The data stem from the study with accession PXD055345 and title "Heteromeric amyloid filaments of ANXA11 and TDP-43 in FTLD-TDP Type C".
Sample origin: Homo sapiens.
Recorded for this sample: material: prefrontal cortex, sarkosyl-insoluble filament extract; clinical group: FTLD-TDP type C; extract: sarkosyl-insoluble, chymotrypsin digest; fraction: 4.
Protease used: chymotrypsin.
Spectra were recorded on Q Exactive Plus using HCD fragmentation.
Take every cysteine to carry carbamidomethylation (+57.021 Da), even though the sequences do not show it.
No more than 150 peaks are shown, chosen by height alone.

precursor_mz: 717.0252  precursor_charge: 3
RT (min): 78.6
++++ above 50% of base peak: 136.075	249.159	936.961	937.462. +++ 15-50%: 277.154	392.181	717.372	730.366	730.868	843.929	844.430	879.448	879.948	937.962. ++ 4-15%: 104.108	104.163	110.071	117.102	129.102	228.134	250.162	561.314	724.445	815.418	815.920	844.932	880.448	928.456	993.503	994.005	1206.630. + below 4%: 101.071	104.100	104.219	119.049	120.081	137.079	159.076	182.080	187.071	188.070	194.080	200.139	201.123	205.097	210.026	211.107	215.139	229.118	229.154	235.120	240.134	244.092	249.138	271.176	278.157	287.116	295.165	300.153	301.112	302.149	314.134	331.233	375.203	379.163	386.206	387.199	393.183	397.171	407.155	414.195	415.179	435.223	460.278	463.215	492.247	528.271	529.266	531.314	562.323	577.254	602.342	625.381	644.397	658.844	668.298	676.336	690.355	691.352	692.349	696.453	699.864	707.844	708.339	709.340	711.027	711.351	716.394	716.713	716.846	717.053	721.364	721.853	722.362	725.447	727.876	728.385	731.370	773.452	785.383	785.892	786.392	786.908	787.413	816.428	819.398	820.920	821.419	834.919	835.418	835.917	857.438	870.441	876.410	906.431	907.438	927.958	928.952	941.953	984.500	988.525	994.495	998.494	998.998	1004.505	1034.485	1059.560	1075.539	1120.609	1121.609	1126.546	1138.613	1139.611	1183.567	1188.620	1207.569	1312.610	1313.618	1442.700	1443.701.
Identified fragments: 205.10: y1, 561.31: y4, 819.40: y6, 906.43: y7, 1034.49: y8, 786.91: y13^2, 815.42: y14^2, 843.93: y15^2, 879.45: y16^2, 936.96: y17^2, 993.50: y18^2, 277.15: b2, 392.18: b3, 463.22: b4, 730.37: b14^2, 834.92: y15-18^2, 835.42: y15-17^2, 870.44: y16-18^2, 927.96: y17-18^2, 928.46: y17-17^2, 984.50: y18-18^2, 1442.70: b14-17, 721.85: b14-17^2, 249.16: a2, 435.22: a4, 711.03: parent-18^3, 711.35: parent-17^3, 159.08: internal DA-28, 187.07: internal DA, 201.12: internal LD-28, 228.13: internal GGI, 229.12: internal LD, 244.09: internal DAG, 300.15: internal LDA, 301.11: internal DAGG, 387.20: internal ETR, 101.07: imm Q, 136.08: imm Y, 137.08: imm Y 13C, 250.16: a2 13C, 278.16: b2 13C, 393.18: b3 13C, 730.87: b14^2 13C, 731.37: b14^2 13C2, 787.41: y13^2 13C, 815.92: y14^2 13C, 816.43: y14^2 13C2, 835.92: y15-17^2 13C, 844.43: y15^2 13C, 844.93: y15^2 13C2, 879.95: y16^2 13C, 880.45: y16^2 13C2, 907.44: y7 13C, 928.95: y17-17^2 13C, 937.46: y17^2 13C, 937.96: y17^2 13C2, 994.01: y18^2 13C, 1443.70: b14-17 13C
Sequence: YLDAGGIPRTAQSEETRVW, almost certain
Modifications: none
Theoretical neutral mass: 2148.0600 Da
Precursor error: -2.9 ppm
Matched intensity: 79%
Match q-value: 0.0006
Protein match: Calcium/calmodulin-dependent protein kinase type II subunit alpha (CAMK2A, Q9UQM7)
Species: Homo sapiens
Neutral mass: 2148.054 Da